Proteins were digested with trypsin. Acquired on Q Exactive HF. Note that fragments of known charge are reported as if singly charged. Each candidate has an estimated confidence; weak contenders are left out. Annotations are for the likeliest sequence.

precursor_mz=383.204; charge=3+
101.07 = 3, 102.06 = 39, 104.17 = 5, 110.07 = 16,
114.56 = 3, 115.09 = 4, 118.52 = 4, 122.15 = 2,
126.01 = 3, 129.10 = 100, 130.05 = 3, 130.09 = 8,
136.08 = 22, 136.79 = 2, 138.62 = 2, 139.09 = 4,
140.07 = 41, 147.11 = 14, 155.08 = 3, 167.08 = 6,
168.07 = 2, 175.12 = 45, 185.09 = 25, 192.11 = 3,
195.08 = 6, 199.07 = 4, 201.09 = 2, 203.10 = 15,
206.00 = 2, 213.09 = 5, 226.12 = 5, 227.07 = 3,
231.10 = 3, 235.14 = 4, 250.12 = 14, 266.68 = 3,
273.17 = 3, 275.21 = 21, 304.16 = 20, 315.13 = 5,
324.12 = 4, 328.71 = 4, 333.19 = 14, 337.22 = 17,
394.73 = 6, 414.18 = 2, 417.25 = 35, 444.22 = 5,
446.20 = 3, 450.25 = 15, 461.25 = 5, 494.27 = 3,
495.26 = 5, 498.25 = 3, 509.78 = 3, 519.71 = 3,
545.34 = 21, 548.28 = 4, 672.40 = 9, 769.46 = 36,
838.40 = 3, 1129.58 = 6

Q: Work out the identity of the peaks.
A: y1 175.12, y2 304.16, y3 417.25, y4 545.34, y4^2+ 273.17, y5^2+ 337.22, y6^2+ 394.73, y8^2+ 509.78, b2 231.10, y5-NH3^2+ 328.71, y7-H2O^2+ 450.25, b2-H2O 213.09, a1 102.06, a2 203.10

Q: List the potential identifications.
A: {"ETEDKKLER": "99%"}

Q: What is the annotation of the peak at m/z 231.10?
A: The peak at m/z 231.10 is b2: the first 2 residues (ET), charge 1+.